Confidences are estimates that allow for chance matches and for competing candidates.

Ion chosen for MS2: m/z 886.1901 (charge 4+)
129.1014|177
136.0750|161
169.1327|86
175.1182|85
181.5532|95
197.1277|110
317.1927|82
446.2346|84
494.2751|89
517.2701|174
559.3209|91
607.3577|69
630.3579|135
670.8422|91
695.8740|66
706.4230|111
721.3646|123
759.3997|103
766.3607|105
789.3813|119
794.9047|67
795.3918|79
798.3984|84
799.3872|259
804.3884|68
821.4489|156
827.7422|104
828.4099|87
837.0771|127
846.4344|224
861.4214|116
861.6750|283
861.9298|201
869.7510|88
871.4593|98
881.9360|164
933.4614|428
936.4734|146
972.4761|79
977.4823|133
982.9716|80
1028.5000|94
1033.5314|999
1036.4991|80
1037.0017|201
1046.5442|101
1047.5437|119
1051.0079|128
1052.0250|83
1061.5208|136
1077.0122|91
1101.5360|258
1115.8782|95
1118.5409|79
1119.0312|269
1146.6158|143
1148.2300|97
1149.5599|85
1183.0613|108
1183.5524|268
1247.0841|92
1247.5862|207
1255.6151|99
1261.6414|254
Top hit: VPYPRPGTC[+57.0215]PSKTFGGFDSTKDLPDDVITFAR [0.99]
Modified residues: carbamidomethylation on C9
Error: -1.0 ppm
Bond coverage: 18 of 31
Order not fixed by the main ion series: P4-C9, P10-K12, G15-D18, S19-T20, T29-A31
Interpreted peaks:
  175.1182 y1
  494.2751 y4
  607.3577 y5
  706.4230 y6
  821.4489 y7
  936.4734 y8
  1033.5314 y9
  517.2701 y9^2
  1146.6158 y10
  1261.6414 y11
  977.4823 y18^2
  1051.0079 y19^2
  1101.5360 y20^2
  1061.5208 y29^3
  1115.8782 y30^3
  1148.2300 y31^3
  861.4214 y31^4
  197.1277 b2
  1028.5000 b9
  670.8422 b12^2
  721.3646 b13^2
  794.9047 b14^2
  982.9716 b18^2
  1077.0122 b20^2
  799.3872 b22^3
  837.0771 b23^3
  169.1327 a2
  881.9360 p-NH3^4
  136.0750 imm(Y)
  861.6750 y31^4 isotope
  861.9298 y31^4 2nd isotope
Likely also present: KKAKVDEFPLC[+57.0215]GHMVSDEYEQLSSEALEAAR/4 at m/z 885.18, with y3 317.1927, y4 446.2346, y5 559.3209, y6 630.3579, y7 759.3997, y8 846.4344, y9 933.4614, y10 1046.5442

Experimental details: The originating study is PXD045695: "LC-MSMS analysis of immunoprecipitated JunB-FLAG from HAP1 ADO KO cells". The sample under study is from Homo sapiens. Flag-Trap immunoprecipitation of JUNB-FLAG, on-bead reduction (DTT), alkylation (chloroacetamide), overnight Arg-C digestion, C18 desalting; nanoLC (Ultimate 3000, EASY-spray) coupled to Orbitrap Eclipse, label-free DDA. The instrument in this experiment was Orbitrap Eclipse; ions were fragmented by HCD.